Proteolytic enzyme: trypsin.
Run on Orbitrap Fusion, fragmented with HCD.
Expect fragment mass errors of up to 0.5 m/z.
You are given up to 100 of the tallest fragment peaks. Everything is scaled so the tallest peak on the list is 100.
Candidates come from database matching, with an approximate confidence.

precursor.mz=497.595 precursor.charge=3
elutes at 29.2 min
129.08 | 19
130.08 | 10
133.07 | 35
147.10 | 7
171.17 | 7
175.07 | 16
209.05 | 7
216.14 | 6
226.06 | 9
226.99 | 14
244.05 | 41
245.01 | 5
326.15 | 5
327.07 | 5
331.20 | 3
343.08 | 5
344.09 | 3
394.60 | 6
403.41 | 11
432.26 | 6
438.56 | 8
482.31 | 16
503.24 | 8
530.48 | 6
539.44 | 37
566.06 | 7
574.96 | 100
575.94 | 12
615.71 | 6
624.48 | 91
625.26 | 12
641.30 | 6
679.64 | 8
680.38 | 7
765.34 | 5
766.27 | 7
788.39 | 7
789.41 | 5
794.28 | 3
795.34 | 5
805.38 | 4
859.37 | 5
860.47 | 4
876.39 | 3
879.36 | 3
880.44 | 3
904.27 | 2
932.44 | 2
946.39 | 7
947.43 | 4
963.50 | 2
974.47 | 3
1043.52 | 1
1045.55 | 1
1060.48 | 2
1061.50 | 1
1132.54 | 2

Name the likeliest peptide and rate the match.
DQVANSAFVERVR, 99%

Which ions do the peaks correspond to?
175.07 y1 +R
805.38 y6
403.41 y6 2+
876.39 y7 +A
438.56 y7 2+
963.50 y8 +S
482.31 y8 2+
539.44 y9 2+ +N
574.96 y10 2+ +A
624.48 y11 2+ +V
244.05 b2 +DQ
343.08 b3 +V
932.44 b9
1061.50 b10 +E
641.30 y5-NH3
226.06 b2-H2O
226.99 b2-NH3
326.15 b3-NH3
216.14 a2

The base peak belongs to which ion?
Identity of m/z 574.96: y10 2+ - the last 10 residues (ANSAFVERVR), charge 2+.

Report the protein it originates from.
Heat shock cognate protein HSP 90-beta (hsp90ab1, Q6AZV1), residues 490 to 502; number of other genes with the same peptide: 3.

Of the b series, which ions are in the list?
b2, b3, b9 and b10.

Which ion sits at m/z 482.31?
The peak at m/z 482.31 is the ion y8 2+, which here means the last 8 residues (SAFVERVR), charge 2+.